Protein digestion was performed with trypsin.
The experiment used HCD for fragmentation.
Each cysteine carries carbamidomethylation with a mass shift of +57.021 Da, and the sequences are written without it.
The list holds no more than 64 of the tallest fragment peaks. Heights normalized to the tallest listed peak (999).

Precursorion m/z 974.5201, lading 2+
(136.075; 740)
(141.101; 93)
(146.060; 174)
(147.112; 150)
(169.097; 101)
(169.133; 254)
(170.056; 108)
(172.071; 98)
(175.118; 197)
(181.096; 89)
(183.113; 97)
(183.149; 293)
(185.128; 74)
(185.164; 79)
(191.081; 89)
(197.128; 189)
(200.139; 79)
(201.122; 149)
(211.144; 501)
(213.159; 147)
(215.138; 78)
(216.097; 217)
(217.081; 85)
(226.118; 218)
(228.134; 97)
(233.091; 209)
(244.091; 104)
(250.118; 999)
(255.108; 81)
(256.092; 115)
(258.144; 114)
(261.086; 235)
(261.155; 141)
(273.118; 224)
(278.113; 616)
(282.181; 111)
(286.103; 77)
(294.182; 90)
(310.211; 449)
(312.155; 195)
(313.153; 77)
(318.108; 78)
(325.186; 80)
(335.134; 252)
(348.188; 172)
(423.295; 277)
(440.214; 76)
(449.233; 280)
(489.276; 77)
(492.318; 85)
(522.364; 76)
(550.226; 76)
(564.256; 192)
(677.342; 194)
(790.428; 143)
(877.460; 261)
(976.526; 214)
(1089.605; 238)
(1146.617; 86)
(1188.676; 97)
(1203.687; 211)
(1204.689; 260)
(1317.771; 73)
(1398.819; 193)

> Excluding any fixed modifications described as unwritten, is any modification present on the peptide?
None.

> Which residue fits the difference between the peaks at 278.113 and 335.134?
Observed difference: 57.021. Matching residue: glycine (G). Residue mass: 57.021.

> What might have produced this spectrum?
#1 NYGNTPLVIVSLLDTSNK	99%

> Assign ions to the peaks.
m/z 136.075: Y immonium
m/z 147.112: y1
m/z 172.071: int(GN)
m/z 183.113: int(SL-H2O)
m/z 183.149: int(PL-CO)
m/z 185.164: int(LV-CO)
m/z 201.122: int(SL)
m/z 211.144: int(PL)
m/z 213.159: int(LV)
m/z 216.097: int(NT)
m/z 217.081: int(DT)
m/z 250.118: a2
m/z 255.108: int(GNT-H2O)
m/z 261.086: b2-NH3
m/z 261.155: y2
m/z 273.118: int(GNT)
m/z 278.113: b2
m/z 310.211: int(PLV)
m/z 318.108: b3-NH3
m/z 335.134: b3
m/z 348.188: y3
m/z 423.295: int(PLVI)
m/z 449.233: y4
m/z 522.364: int(PLVIV)
m/z 550.226: b5
m/z 564.256: y5
m/z 677.342: y6
m/z 790.428: y7
m/z 877.460: y8
m/z 976.526: y9
m/z 1089.605: y10
m/z 1188.676: y11
m/z 1398.819: y13

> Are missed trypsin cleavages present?
Zero.